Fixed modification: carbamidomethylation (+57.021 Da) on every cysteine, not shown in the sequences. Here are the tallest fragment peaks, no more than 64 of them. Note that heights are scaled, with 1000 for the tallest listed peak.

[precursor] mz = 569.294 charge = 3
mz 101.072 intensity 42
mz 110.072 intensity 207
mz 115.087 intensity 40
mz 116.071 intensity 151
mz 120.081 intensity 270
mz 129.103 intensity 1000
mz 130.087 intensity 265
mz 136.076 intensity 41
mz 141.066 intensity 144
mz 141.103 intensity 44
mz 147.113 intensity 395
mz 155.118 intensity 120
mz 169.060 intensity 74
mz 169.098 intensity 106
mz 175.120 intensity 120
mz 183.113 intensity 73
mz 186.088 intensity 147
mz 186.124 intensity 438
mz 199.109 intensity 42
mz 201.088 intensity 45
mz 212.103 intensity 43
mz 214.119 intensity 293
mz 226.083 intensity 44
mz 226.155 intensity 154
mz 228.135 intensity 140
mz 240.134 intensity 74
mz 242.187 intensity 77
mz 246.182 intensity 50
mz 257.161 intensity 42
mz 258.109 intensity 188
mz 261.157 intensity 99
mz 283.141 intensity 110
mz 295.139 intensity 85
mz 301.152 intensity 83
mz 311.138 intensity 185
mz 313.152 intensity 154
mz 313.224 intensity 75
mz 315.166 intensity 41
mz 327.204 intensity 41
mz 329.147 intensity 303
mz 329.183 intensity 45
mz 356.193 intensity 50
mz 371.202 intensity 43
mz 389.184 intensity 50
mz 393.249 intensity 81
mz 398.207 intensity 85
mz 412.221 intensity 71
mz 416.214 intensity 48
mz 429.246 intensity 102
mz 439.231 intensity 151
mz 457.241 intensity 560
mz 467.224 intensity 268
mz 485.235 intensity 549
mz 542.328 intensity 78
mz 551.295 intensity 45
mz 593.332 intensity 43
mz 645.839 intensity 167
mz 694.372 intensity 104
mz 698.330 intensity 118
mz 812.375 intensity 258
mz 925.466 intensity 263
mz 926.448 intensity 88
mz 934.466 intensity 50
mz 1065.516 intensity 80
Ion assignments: y1 +K = 147.11, y2 +V = 246.18, y3 +F = 393.25, y5 +GE(me) = 593.33, y6 +T = 694.37, y9 +DQQ = 1065.52, y11++ +PK = 645.84, b3 +KAD = 315.17, b4 +T = 416.21, y1-H2O = 129.10, y1-NH3 = 130.09, b2-NH3 = 183.11, b4-H2O = 398.21, immonium Q = 101.07, immonium F = 120.08
Proposed peptide: KADTPKDQQTGE(me)FVK
Conf.: 85%
Chemical formula: C74H120N20O26
Share of listed intensity explained: 29%
Backbone bonds with an ion: 8 of 14
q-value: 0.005
Precursor neutral mass: 1704.860 Da
Order not shown by the fragments: K1-D3, P5-K6, D7-Q9, G11-E12

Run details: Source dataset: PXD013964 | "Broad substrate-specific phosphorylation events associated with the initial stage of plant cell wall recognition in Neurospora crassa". Sample species: Neurospora crassa. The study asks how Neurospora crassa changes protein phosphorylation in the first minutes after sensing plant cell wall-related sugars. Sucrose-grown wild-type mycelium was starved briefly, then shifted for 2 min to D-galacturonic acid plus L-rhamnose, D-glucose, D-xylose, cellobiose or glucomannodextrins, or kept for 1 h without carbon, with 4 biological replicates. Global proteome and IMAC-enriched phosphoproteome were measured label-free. Recorded for this sample: strain: FGSC 2489; genotype: wild type; medium: Vogel's salts, pre-grown on 2% sucrose; treatment: cellobiose; dose: 0.5%; time: 2 minute. Protease used: trypsin. MS used: Q Exactive.